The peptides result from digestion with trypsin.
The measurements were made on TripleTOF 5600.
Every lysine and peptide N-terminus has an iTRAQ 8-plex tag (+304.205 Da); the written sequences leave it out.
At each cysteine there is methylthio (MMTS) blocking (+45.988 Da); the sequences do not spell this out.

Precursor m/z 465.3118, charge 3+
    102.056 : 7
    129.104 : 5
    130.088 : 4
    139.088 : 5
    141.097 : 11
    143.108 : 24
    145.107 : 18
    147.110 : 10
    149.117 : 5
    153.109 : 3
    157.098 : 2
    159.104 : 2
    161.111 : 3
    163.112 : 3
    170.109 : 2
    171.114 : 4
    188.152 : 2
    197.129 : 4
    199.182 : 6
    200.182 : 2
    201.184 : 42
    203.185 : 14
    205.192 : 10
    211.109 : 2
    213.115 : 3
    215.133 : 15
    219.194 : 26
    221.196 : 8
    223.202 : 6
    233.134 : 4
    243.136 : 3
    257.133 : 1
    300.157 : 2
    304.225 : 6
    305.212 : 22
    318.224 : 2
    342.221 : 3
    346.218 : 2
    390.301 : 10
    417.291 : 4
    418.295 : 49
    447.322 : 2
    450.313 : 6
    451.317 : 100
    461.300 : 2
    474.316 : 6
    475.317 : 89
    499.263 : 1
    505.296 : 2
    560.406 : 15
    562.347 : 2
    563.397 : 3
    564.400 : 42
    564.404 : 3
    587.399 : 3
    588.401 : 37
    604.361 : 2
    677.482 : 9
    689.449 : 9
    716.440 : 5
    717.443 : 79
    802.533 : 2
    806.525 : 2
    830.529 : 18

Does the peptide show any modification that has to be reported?
No modification to report.

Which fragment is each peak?
451.317 -> y1 | 564.404 -> y2 | 677.482 -> y3 | 806.525 -> y4 | 418.295 -> b1 | 475.317 -> b2 | 588.401 -> b3 | 717.443 -> b4 | 830.529 -> b5 | 390.301 -> a1 | 447.322 -> a2 | 560.406 -> a3 | 689.449 -> a4 | 802.533 -> a5 | 171.114 -> int. GI | 300.157 -> int. GIE | 102.056 -> imm E | 305.212 -> whole tag

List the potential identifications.
IGIEIIK (firm)

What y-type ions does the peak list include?
y1, y2, y3 and y4.

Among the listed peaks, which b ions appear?
b1, b2, b3, b4 and b5.

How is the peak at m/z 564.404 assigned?
The annotation at m/z 564.404 is y2, which stands for the last 2 residues (IK), charge 1+.

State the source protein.
60 kDa heat shock protein, mitochondrial (HSPD1, P10809), residues 463 to 469.